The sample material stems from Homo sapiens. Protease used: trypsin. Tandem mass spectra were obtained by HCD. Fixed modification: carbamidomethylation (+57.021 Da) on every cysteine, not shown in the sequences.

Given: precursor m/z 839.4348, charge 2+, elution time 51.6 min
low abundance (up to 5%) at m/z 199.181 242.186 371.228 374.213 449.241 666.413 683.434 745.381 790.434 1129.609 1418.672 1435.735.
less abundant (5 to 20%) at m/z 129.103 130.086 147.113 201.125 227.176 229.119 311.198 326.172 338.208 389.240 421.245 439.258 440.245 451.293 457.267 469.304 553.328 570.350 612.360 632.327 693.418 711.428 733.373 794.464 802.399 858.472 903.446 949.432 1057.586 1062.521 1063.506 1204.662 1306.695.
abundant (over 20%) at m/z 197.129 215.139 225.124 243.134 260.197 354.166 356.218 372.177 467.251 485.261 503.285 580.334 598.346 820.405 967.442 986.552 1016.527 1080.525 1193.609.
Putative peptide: ELELLLM[Oxidation]STENELK [0.99]
Precursor mass error: +0.5 ppm
Explained intensity: 85%
Backbone bonds with an ion: 12 of 13
Protein match: Transcriptional activator Myb (MYB, P10242)
Protein positions: 297-310
Protein's organism: Homo sapiens
Neutral mass: 1676.855 Da
Residues whose order the peaks leave open: E1-L2
Explained peaks: 129.103: y1-H2O, 130.086: y1-NH3, 147.113: y1, 199.181: internal LL-CO, 215.139: a2, 225.124: b2-H2O, 227.176: internal LL, 242.186: y2-H2O, 243.134: b2, 260.197: y2, 338.208: internal LEL-H2O, 354.166: b3-H2O, 356.218: internal LEL, 371.228: y3-H2O, 372.177: b3, 374.213: internal LLM[Oxidation], 389.240: y3, 457.267: a4, 467.251: b4-H2O, 469.304: internal LELL, 485.261: b4, 503.285: y4, 570.350: a5, 580.334: b5-H2O, 598.346: b5, 632.327: y5, 683.434: a6, 693.418: b6-H2O, 711.428: b6, 733.373: y6, 794.464: b7-CH4SO, 802.399: y7-H2O, 820.405: y7, 858.472: b7, 903.446: y8-CH4SO, 949.432: y8-H2O, 967.442: y8, 1016.527: y9-CH4SO, 1062.521: y9-H2O, 1063.506: y9-NH3, 1080.525: y9, 1129.609: y10-CH4SO, 1193.609: y10, 1306.695: y11, 1418.672: b12, 1435.735: y12